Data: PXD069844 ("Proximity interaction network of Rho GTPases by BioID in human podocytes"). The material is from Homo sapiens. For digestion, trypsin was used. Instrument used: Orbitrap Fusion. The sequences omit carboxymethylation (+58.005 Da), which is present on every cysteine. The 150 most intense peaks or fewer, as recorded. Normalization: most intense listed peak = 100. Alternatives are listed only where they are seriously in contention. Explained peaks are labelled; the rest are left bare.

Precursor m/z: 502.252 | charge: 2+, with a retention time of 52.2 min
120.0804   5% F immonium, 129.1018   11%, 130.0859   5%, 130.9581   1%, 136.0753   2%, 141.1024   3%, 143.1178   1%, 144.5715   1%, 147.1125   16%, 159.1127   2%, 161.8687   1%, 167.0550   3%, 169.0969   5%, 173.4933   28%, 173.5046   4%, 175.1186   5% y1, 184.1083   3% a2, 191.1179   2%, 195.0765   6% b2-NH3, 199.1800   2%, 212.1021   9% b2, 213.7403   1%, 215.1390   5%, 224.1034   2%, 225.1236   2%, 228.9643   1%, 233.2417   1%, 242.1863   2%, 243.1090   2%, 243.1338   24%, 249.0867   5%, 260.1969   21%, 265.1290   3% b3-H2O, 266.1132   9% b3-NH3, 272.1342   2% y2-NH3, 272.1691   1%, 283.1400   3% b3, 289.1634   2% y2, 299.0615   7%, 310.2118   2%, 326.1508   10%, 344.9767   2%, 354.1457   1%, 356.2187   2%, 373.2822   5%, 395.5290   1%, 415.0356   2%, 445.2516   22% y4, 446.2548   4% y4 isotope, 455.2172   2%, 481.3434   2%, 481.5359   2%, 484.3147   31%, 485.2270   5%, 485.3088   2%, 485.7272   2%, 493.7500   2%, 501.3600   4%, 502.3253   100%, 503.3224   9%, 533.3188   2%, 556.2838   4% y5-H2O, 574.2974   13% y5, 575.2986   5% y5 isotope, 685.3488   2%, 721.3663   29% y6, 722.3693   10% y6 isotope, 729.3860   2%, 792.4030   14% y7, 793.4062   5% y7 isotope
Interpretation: NPAFEGVNR
Est. probability: 0.99
Modified residues: none | Molecular formula: C43H66N14O14 | Cleavages seen: 6 of 8 | Protein: Rho GTPase-activating protein 29 (ARHGAP29, Q52LW3) | Location: 1050-1058 | Observed mass: 1002.489 Da | Stretches of unproven order: N1-P2, G6-V7